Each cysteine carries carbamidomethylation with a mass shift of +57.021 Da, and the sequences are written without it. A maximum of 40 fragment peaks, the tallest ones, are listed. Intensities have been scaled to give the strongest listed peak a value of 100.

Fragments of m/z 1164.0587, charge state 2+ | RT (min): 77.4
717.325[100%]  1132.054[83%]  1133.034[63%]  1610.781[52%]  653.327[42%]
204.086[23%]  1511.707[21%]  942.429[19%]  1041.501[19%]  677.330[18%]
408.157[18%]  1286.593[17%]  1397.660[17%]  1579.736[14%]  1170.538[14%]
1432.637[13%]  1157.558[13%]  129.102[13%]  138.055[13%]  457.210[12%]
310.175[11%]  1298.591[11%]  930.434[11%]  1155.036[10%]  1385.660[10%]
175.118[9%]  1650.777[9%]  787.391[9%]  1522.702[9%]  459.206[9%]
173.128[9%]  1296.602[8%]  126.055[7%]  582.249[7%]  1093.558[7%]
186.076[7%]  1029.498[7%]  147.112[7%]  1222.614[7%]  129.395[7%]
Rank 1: TVEEFAAGHVEGAVNVPYM(ox)YK (0.99)
Formula: C105H155N25O33S | Backbone bonds with an ion: 13 of 20 | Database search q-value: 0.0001 | Neutral mass: 2326.103 Da | Order not shown by the fragments: T1-E4, F5-A6, G8-H9, G12-A13, P17-Y18
Identified fragments: 147.112 y1+; 310.175 y2+; 457.210 y3+; 717.325 y5+; 930.434 y7+; 1029.498 y8+; 1157.558 y10+; 1286.593 y11+; 1385.660 y12+; 1579.736 y14+; 1650.777 y15+; 459.206 b4+; 942.429 b9+; 1041.501 b10+; 1170.538 b11+; 1298.591 b13+; 1397.660 b14+; 1511.707 b15+; 1610.781 b16+; 129.102 y1-H2O+; 653.327 y5-CH4SO+; 1093.558 y10-CH4SO+; 173.128 a2+; 1132.054 parent-CH4SO++; 1155.036 parent-H2O++; 408.157 int(PYM(ox))

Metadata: Sample from Marchantia polymorpha. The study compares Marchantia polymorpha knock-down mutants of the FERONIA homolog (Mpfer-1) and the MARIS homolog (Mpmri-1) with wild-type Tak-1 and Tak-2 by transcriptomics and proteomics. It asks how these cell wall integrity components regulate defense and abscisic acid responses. Enzymatic digestion was performed using trypsin. Instrument used: Q Exactive Plus. Fragmentation used: HCD.